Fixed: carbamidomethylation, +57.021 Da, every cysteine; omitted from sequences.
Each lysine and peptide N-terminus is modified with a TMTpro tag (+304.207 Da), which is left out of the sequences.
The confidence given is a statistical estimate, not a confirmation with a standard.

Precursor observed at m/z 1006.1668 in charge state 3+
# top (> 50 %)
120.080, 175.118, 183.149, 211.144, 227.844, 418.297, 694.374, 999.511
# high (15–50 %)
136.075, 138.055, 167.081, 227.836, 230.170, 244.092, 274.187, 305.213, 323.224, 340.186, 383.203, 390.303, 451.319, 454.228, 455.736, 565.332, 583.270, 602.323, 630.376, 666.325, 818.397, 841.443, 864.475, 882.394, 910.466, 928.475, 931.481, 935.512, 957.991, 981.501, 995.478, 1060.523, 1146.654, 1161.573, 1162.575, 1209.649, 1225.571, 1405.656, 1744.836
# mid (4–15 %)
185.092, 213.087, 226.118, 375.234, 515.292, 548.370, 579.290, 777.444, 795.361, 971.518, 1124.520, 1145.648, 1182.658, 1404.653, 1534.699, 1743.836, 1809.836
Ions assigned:
y1 +R 175.12
y2 +V 274.19
y3 +T 375.23
y5 +GM(+15.99) 579.29
y6 +S 666.33
y7 +E 795.36
y8 +S 882.39
y9 +I 995.48
y10 +E 1124.52
y11 +T 1225.57
b1 +I 418.30
b2 +M(+15.99) 565.33
b3 +E 694.37
b4 +F 841.44
b5 +S 928.48
b6 +A 999.51
b8 +PL 1209.65
y5-CH4SO 515.29
y6-CH4SO 602.32
y8-CH4SO 818.40
y9-CH4SO 931.48
y10-CH4SO 1060.52
y11-CH4SO 1161.57
y13-CH4SO 1404.65
y16-CH4SO 1743.84
b3-CH4SO 630.38
b4-CH4SO 777.44
b5-CH4SO 864.48
b5-H2O 910.47
b6-CH4SO 935.51
b6-H2O 981.50
b8-CH4SO 1145.65
a1 390.30
a6 971.52
internal PL-CO 183.15
internal PL 211.14
internal EN 244.09
internal PLE 340.19
internal PLEN 454.23
internal PLENE 583.27
imm(F) 120.08
tag ion 305.21
b8-CH4SO M+1 1146.65
y11-CH4SO M+1 1162.58
y13-CH4SO M+1 1405.66
y16-CH4SO M+1 1744.84
Assignment: IM(+15.99)EFSAPLPLENETEISESGM(+15.99)TVR
Probability: 99%
PTMs: oxidation on M2 and oxidation on M21; Elemental formula: C123[13C]7H211N29[15N]2O46S2; Mass error: +1.5 ppm; Share of listed intensity explained: 78%; Bond coverage: 17 of 23; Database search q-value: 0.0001; Protein: Centrosomal protein of 170 kDa (CEP170, Q5SW79); Species: Homo sapiens

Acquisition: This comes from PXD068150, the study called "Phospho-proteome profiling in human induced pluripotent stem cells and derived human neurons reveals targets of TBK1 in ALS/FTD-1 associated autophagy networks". In terms of species, the sample is from Homo sapiens. Sample conditions: method: TMTpro 18-plex, Orbitrap HCD MS2. Protein digestion was performed with trypsin. The peptide ions were fragmented by HCD.